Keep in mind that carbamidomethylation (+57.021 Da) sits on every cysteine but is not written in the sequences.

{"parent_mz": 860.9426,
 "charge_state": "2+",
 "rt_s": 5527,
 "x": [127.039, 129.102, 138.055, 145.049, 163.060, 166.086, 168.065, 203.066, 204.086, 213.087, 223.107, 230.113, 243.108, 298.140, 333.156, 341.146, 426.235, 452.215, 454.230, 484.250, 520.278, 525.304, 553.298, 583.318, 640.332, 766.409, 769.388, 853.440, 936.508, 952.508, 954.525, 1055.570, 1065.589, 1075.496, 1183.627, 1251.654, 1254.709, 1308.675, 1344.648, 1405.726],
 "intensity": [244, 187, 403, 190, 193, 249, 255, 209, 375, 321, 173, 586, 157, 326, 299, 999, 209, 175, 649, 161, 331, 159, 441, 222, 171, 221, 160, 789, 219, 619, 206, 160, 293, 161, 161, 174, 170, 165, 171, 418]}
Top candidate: DSLPDQLVSKSVTQGF (near certain)
PTMs: none; Chemical formula: C75H121N19O27; Monoisotopic mass: 1719.8679 Da; Mass error: +1.6 ppm; Intensity explained: 54%; Bonds covered: 10 of 15; Protein: Septin-8 (SEPTIN8, Q92599); Residues: 28-43; Species: Homo sapiens; Precursor neutral mass: 1719.871 Da
Fragment matches: y1 (166.086); b2 (203.066); y2 (223.107); b3-H2O (298.140); y3-H2O (333.156); int. PDQ (341.146); y4 (452.215); int. LPDQ (454.230); int. PDQLV (553.298); int. PDQLVS (640.332); y7 (766.409); y8 (853.440); y9 (952.508); y10 (1065.589); b12-H2O (1251.654); y12 (1308.675); y13 (1405.726)

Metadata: The sample originates from Homo sapiens. Protease: chymotrypsin. Acquisition: HCD on Orbitrap Eclipse.